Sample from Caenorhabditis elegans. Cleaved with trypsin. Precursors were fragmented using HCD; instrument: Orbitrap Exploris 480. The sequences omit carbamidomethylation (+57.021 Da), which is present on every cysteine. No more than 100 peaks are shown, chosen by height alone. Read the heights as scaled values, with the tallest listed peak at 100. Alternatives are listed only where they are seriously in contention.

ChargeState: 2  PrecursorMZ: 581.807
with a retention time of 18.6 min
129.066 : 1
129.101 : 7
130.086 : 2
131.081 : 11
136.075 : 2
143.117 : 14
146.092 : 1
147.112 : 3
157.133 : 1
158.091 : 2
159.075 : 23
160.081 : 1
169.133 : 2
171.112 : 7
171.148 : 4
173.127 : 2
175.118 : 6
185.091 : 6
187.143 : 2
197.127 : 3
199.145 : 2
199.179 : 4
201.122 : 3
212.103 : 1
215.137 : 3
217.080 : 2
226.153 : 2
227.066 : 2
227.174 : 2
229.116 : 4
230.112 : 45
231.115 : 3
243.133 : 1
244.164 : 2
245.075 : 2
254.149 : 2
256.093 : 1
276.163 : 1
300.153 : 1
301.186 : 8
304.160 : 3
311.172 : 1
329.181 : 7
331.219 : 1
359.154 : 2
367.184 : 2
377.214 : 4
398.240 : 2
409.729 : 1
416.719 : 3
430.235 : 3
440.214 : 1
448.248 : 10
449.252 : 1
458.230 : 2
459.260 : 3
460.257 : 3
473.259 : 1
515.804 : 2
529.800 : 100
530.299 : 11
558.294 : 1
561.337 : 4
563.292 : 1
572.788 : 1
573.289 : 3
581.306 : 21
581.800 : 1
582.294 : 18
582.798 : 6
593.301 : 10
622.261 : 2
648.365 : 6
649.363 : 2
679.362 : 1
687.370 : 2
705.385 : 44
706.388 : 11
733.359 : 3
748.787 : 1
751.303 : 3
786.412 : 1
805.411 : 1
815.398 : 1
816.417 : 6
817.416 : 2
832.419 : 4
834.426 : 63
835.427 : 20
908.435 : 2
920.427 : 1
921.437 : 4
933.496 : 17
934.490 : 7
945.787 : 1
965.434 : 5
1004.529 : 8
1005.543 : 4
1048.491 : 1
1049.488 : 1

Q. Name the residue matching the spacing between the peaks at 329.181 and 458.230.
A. The two peaks differ by 129.049; this matches glutamate (E), residue mass 129.043.

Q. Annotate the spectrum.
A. 131.081 = a2 | 143.117 = AV-CO internal | 158.091 = y1-NH3 | 159.075 = b2 | 160.081 = b2+i | 171.112 = AV internal | 173.127 = SI-CO internal | 175.118 = y1 | 201.122 = SI internal | 212.103 = b3-H2O | 229.116 = VE internal | 230.112 = b3 | 231.115 = b3+i | 276.163 = y2 | 300.153 = AVE internal | 301.186 = a4 | 311.172 = b4-H2O | 329.181 = b4 | 377.214 = y3 | 430.235 = y4-H2O | 440.214 = b5-H2O | 448.248 = y4 | 449.252 = y4+i | 458.230 = b5 | 561.337 = y5 | 573.289 = precursor-NH3^2 | 648.365 = y6 | 649.363 = y6+i | 687.370 = y7-H2O | 705.385 = y7 | 706.388 = y7+i | 816.417 = y8-H2O | 817.416 = y8-H2O+i | 834.426 = y8 | 835.427 = y8+i | 933.496 = y9 | 1004.529 = y10

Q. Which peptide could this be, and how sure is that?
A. SAAVEGSIATTR
Reliability: 99%

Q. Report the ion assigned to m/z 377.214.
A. What appears at m/z 377.214 is y3, namely the last 3 residues (TTR), charge 1+.